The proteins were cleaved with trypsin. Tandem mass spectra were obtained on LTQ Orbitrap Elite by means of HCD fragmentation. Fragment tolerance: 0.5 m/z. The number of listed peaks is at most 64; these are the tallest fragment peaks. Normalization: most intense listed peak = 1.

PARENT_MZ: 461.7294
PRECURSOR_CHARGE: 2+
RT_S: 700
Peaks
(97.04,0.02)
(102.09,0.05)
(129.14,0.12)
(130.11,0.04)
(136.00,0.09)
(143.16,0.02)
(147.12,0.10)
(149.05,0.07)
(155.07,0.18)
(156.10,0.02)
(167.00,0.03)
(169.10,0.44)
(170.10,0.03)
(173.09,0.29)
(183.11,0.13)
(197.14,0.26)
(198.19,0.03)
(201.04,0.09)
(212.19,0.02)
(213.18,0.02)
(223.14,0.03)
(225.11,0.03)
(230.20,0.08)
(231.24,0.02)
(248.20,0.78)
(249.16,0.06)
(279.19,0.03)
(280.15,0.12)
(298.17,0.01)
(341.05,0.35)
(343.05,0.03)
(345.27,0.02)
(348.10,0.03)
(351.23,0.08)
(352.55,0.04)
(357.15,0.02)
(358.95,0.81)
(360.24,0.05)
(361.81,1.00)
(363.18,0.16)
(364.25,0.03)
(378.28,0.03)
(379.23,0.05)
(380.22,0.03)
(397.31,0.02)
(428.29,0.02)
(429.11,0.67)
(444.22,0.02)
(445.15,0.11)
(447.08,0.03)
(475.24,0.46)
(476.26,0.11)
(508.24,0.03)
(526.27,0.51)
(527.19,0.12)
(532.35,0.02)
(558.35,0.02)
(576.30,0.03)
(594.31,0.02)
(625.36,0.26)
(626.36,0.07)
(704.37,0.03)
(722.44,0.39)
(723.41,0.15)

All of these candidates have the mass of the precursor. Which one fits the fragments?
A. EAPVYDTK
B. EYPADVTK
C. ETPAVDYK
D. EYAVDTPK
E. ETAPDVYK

Candidate A, EAPVYDTK. Number of matched b and y ions: 10 for A, 5 for B, 4 for C, 6 for D and 3 for E.

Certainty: 0.99
Peak annotations:
102.09	a1
129.14	y1-H2O
136.00	immonium Y
147.12	y1
173.09	a2
183.11	b2-H2O
201.04	b2
230.20	y2-H2O
248.20	y2
280.15	b3-H2O
298.17	b3
361.81	y6++
363.18	y3
364.25	y3 isotope
379.23	b4-H2O
508.24	y4-H2O
526.27	y4
527.19	y4 isotope
625.36	y5
626.36	y5 isotope
704.37	y6-H2O
722.44	y6
723.41	y6 isotope